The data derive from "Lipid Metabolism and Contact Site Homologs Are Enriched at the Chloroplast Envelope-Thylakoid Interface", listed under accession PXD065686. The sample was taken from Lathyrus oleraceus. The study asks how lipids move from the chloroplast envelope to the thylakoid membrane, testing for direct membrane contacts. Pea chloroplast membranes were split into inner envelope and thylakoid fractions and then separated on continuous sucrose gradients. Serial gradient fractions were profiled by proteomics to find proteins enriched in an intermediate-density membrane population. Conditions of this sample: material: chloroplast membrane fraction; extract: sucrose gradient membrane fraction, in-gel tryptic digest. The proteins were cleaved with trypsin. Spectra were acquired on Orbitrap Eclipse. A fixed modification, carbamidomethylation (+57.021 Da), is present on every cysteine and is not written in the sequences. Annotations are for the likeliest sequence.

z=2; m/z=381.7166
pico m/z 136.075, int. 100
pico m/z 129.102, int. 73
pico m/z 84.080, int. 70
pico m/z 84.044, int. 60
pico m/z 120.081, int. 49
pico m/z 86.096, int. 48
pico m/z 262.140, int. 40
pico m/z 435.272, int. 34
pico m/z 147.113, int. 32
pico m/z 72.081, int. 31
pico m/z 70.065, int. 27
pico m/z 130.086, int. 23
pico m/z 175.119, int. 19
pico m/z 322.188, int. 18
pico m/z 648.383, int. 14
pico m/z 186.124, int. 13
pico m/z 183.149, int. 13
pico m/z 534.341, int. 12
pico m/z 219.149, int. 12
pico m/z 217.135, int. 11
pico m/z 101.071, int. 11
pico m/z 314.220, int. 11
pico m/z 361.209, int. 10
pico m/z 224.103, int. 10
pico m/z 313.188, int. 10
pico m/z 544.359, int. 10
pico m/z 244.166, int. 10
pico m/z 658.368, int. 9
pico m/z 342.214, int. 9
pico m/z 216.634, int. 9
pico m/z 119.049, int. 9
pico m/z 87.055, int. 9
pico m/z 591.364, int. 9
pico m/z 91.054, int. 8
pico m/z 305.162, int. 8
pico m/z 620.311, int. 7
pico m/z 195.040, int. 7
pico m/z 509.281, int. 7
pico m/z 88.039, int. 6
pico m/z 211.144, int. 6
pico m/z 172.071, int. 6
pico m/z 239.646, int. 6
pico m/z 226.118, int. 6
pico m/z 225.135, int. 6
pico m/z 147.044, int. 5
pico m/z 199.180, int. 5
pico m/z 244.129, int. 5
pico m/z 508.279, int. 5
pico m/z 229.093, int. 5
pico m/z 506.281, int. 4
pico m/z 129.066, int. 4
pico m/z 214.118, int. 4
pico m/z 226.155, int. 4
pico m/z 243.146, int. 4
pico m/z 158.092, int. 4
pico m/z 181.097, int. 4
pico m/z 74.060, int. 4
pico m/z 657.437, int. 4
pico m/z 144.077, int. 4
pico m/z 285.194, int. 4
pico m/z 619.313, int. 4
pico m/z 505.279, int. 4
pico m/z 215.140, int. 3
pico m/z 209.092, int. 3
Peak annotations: Imm-V 72.08 | Imm-L/I 86.10 | a1 87.06 | Imm-F 120.08 | a2 144.08 | y1-NH3 158.09 | b2 172.07 | y1 175.12 | int(GGV) 214.12 | b3 229.09 | y2-NH3 305.16 | y2 322.19 | y3 435.27 | y4 534.34 | y5 591.36 | y6 648.38
Peptide: NGGVLFR
Confidence: 0.99
PTMs: none; Formula: C34H55N11O9; Intensity explained: 28%; Bonds covered: 6 of 6; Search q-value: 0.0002; Precursor neutral mass: 761.419 Da
Likely interfering peptide: GKGVYQFVDK (3+), giving y1 147.11 | b2 186.12 | b3 243.15 | y2 262.14 | b4 342.21 | y3 361.21 | b5 505.28 | y4 508.28